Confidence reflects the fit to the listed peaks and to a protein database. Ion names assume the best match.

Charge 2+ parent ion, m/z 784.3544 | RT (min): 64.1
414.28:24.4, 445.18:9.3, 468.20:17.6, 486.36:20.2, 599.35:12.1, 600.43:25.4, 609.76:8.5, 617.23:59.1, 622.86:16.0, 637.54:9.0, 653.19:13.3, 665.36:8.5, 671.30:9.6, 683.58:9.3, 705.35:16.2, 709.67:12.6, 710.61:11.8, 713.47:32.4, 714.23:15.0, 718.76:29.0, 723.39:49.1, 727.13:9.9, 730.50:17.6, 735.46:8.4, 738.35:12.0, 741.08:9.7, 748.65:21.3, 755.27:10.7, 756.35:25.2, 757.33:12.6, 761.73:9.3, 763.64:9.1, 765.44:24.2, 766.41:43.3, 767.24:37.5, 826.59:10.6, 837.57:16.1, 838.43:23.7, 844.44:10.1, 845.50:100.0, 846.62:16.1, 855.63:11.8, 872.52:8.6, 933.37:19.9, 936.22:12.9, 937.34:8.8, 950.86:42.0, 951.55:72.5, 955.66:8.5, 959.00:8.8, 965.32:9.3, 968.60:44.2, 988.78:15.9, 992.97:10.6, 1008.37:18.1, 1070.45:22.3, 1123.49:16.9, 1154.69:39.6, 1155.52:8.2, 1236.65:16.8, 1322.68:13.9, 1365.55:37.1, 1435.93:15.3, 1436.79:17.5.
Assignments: 445.18 is y4, 599.35 is y6-H2O, 617.23 is y6, 705.35 is b6-H2O, 723.39 is b6, 730.50 is y7, 838.43 is b7, 845.50 is y8, 846.62 is y8 M+1, 933.37 is b8-H2O, 951.55 is b8, 1008.37 is b9, 1123.49 is b10, 1236.65 is b11, 1365.55 is b12, 1436.79 is b13
Putative IDs:
#1 EYDDSIDLGDIEAL, confident
PTMs: none
Formula: C67H102N14O29
Monoisotopic mass: 1566.6937 Da
Precursor mass error: +0.3 ppm
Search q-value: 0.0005
Precursor neutral mass: 1566.694 Da
Cleavage: one end was not made by the enzyme
Residues the ladder does not order: E1-I6

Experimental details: Organism: Bacillus subtilis subsp. subtilis str. 168. The proteins underwent trypsin digestion. Spectra were acquired by CID fragmentation. The fragment scans are low resolution (about ±0.5 m/z).